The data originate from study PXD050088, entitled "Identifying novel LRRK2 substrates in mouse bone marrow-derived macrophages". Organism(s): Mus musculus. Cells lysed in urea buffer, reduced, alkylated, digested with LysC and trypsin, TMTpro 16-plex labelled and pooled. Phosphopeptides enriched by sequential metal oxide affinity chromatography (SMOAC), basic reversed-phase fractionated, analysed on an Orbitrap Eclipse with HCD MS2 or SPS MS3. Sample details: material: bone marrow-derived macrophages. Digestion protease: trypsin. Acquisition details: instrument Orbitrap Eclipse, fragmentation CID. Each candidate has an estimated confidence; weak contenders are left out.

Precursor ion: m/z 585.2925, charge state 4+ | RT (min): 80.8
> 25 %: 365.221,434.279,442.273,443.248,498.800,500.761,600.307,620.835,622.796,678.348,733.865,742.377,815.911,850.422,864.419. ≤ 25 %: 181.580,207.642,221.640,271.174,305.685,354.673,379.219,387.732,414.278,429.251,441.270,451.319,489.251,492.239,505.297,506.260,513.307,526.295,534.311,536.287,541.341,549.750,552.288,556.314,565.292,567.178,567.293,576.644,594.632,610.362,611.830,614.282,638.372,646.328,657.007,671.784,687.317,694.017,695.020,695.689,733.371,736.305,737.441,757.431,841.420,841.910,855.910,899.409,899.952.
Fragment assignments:
434.279	y7^2
498.800	y8^2 +E
556.314	y9^2 +D
620.835	y10^2 +E
678.348	y11^2 +D
742.377	y12^2 +Q
815.911	y13^2 +F
899.409	y14^2 +S[Phospho]
442.273	b1 +[TMTpro]-H
221.640	b1^2
541.341	b2 +V
271.174	b2^2
354.673	b3^2 +S[Phospho]
492.239	b5^2 +FQ
549.750	b6^2 +D
671.784	b8^2 +ED
736.305	b9^2 +E
638.372	y5-NH3
737.441	y6-NH3
611.830	y10-H2O^2
733.371	y12-H2O^2
733.865	y12-NH3^2
850.422	y14-H3PO4^2
899.952	y15-H3PO4^2
610.362	b3-H3PO4
305.685	b3-H3PO4^2
757.431	b4-H3PO4
379.219	b4-H3PO4^2
443.248	b5-H3PO4^2
500.761	b6-H3PO4^2
622.796	b8-H3PO4^2
687.317	b9-H3PO4^2
414.278	a1
Assignment: [TMTpro]-HVS[Phospho]FQDEDEIVRINPR
Confidence: confident
Other candidates: none found
PTMs: a TMTpro tag on the N-terminus and phosphorylation on S3
Formula: C92[13C]7H158N27[15N]2O34P
Calculated mass: 2337.1439 Da
Error: -1.3 ppm
Intensity explained: 72%
Bond coverage: 9 of 15
From protein: Sprouty-related, EVH1 domain-containing protein 1 (Spred1, Q924S8)
Protein positions: 237-252
Protein's organism: Mus musculus
Observed mass: 2337.141 Da
Stretches of unproven order: I10-R16